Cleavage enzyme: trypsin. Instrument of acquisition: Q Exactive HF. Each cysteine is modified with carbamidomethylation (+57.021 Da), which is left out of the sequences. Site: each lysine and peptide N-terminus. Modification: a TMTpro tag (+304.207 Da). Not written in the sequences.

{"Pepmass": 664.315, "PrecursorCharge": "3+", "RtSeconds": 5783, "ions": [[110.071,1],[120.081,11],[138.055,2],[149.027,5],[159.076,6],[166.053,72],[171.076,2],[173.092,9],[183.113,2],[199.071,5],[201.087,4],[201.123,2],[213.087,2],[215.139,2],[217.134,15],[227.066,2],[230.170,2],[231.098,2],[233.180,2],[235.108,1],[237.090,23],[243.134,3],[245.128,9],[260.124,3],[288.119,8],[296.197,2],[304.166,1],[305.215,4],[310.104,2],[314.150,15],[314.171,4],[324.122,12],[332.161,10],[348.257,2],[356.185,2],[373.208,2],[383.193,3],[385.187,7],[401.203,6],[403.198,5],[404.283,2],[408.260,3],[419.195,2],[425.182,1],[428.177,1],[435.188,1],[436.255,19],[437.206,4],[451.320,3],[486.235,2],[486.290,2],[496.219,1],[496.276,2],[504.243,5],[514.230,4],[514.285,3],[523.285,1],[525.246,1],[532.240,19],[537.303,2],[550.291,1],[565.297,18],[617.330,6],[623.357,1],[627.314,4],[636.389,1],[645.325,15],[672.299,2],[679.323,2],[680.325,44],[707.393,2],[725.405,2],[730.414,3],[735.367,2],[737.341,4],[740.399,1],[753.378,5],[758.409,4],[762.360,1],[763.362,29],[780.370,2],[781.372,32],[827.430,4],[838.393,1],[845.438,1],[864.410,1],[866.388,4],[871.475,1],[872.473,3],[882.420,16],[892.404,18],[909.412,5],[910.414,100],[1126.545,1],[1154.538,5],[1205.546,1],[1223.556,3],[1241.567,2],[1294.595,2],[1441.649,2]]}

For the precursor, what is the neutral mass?
1989.923 Da, obtained as 3 × (m/z − 1.00728).

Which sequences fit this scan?
MEDTEPFSAELLSAM[Oxidation]
Probability correct: 0.99

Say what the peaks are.
166.053 y1
237.090 y2
324.122 y3
437.206 y4
550.291 y5
436.255 b1
565.297 b2
680.325 b3
781.372 b4
910.414 b5
1154.538 b7
1241.567 b8
1441.649 b10
173.092 y2-CH4SO
260.124 y3-CH4SO
373.208 y4-CH4SO
419.195 y4-H2O
486.290 y5-CH4SO
763.362 b4-H2O
892.404 b5-H2O
1223.556 b8-H2O
1294.595 b9-H2O
408.260 a1
537.303 a2
753.378 a4
882.420 a5
1126.545 a7
159.076 SA internal
183.113 LS-H2O internal
201.087 AE internal
201.123 LS internal
213.087 TE-H2O internal
215.139 EL-CO internal
217.134 PF-CO internal
231.098 TE internal
235.108 FS internal
243.134 EL internal
245.128 PF internal
288.119 SAE internal
314.150 PFS-H2O internal
314.171 AEL internal
332.161 PFS internal
401.203 SAEL internal
403.198 PFSA internal
435.188 FSAE internal
532.240 PFSAE internal
645.325 PFSAEL internal
120.081 Imm-F
305.215 intact tag

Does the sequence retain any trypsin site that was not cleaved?
The peptide contains none.

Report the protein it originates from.
Guanine nucleotide-binding protein G(o) subunit alpha (Gnao1, P59215), residues 114 to 128.

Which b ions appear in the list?
b1, b2, b3, b4, b5, b7, b8 and b10.